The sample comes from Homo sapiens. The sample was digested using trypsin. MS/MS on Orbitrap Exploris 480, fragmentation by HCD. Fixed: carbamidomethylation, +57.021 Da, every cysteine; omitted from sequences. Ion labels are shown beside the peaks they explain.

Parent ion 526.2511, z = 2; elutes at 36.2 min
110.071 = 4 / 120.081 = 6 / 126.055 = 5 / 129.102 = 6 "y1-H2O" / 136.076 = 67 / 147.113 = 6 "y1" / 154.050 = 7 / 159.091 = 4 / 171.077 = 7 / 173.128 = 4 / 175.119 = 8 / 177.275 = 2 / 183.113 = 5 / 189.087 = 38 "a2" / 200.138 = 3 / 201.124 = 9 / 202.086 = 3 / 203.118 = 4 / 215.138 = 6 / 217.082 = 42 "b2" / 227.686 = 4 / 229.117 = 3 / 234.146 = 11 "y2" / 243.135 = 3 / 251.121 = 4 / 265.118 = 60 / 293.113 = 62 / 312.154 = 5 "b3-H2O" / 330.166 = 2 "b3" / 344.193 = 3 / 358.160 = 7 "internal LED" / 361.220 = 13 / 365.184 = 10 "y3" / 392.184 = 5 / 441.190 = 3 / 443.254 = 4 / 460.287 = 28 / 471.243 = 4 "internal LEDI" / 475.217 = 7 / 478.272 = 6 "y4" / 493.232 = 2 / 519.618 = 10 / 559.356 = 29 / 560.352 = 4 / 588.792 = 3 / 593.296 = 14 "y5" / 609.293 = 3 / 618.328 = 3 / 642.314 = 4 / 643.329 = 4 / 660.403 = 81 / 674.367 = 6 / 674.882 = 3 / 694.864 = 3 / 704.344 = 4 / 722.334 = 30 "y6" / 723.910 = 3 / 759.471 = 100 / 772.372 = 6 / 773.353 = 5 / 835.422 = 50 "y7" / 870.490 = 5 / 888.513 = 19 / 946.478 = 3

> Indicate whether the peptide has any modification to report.
No modifications to list.

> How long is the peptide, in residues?
The peptide is 9 residues long.

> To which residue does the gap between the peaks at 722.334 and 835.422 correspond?
The observed gap, 113.088, agrees with the residue mass of leucine or isoleucine (L/I), 113.084.

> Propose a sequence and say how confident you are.
SELEDIMSK
How sure: very strong, 99%
Likely co-fragmented peptide: YEVTVVSVR/2 at m/z 526.29, with 175.12 y1, 293.11 b2, 361.22 y3, 392.18 b3, 460.29 y4, 493.23 b4, 559.36 y5, 660.40 y6, 759.47 y7, 888.51 y8